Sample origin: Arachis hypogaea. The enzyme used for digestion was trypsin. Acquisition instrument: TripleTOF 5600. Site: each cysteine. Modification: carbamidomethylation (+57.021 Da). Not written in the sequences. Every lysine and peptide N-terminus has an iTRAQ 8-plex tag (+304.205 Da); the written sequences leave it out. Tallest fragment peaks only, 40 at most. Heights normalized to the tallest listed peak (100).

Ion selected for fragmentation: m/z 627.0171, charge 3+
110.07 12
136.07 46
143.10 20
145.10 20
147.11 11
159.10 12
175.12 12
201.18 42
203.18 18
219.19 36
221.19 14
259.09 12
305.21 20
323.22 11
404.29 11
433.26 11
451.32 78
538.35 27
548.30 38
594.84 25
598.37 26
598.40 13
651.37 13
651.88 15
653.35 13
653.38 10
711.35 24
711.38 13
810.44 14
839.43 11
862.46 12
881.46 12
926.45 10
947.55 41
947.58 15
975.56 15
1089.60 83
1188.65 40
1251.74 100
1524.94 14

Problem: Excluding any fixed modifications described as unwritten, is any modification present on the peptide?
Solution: No modifications to list.

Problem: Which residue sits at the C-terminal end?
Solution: The residue is lysine (K).

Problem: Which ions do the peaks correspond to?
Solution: 451.32 = y1, 598.37 = y2, 433.26 = b2, 548.30 = b3, 711.35 = b4, 810.44 = b5, 881.46 = b6, 136.07 = imm Y, 305.21 = cleaved tag

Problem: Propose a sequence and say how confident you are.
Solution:
1) AGDYVAATDIFK (high)

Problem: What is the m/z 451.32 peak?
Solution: m/z: 451.32 | Ion: y1 | Description: the last residue (K), charge 1+

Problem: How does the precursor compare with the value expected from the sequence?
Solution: The computed m/z is 627.0189; the error is therefore -2.9 ppm.

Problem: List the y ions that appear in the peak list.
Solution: y1 and y2.

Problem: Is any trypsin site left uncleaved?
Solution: Zero missed sites.